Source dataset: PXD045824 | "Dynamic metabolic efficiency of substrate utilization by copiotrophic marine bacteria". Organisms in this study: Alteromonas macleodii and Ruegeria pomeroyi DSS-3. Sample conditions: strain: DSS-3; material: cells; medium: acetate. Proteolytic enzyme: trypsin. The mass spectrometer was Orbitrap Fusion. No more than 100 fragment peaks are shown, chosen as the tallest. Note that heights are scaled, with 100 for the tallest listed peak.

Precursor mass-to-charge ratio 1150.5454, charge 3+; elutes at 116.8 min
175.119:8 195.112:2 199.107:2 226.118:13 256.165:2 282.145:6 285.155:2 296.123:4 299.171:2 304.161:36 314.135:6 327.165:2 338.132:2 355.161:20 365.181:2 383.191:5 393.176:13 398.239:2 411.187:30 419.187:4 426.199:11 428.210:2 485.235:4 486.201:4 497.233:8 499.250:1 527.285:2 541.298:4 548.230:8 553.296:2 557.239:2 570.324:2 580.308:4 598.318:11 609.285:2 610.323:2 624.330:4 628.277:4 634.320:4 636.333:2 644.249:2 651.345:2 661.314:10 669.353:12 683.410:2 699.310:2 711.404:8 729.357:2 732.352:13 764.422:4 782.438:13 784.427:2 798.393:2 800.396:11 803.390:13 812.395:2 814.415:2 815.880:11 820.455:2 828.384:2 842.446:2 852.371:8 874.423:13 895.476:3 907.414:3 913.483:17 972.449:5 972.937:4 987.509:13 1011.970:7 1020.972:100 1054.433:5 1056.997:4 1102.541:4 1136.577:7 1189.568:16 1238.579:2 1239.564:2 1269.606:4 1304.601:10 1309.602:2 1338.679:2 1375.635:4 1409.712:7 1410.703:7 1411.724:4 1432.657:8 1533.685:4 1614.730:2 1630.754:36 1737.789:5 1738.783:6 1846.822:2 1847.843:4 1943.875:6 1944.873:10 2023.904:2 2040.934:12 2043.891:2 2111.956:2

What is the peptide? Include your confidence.
IGAGVEALAMPQEAAPPSEPTGADSDLAAALEDER, firm

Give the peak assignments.
175.119 y1 | 195.112 int PP | 199.107 int PT | 226.118 int PQ | 256.165 int ALA | 282.145 int PPS | 285.155 int GAGV | 296.123 int PSE-H2O | 299.171 b4 | 304.161 y2 | 314.135 int PSE | 327.165 int PTGA | 355.161 int PQE | 398.239 b5 | 411.187 int PPSE | 419.187 y3 | 426.199 int PQEA | 486.201 int MPQE | 497.233 int PQEAA | 527.285 b6 | 548.230 y4 | 570.324 a7 | 580.308 b7-H2O | 598.318 b7 | 609.285 int PPSEPT | 661.314 y5 | 683.410 a8 | 711.404 b8 | 732.352 y6 | 764.422 b9-H2O | 782.438 b9 | 803.390 y7 | 815.880 y16++ | 874.423 y8 | 895.476 b10-H2O | 913.483 b10 | 972.449 y19++ | 987.509 y9 | 1011.970 y20-H2O++ | 1020.972 y20++ | 1102.541 y10 | 1189.568 y11 | 1304.601 y12 | 1338.679 b14 | 1375.635 y13 | 1409.712 b15 | 1410.703 b15 13C | 1432.657 y14 | 1533.685 y15 | 1630.754 y16 | 1846.822 y18 | 1943.875 y19 | 1944.873 y19 13C | 2023.904 y20-NH3 | 2040.934 y20 | 2111.956 y21

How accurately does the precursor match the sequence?
m/z (calc) = 1150.5507; error = -4.6 ppm.

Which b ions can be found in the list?
b4, b5, b6, b7, b8, b9, b10, b14 and b15.

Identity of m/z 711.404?
m/z 711.404 is labelled b8, which refers to the first 8 residues (IGAGVEAL), charge 1+.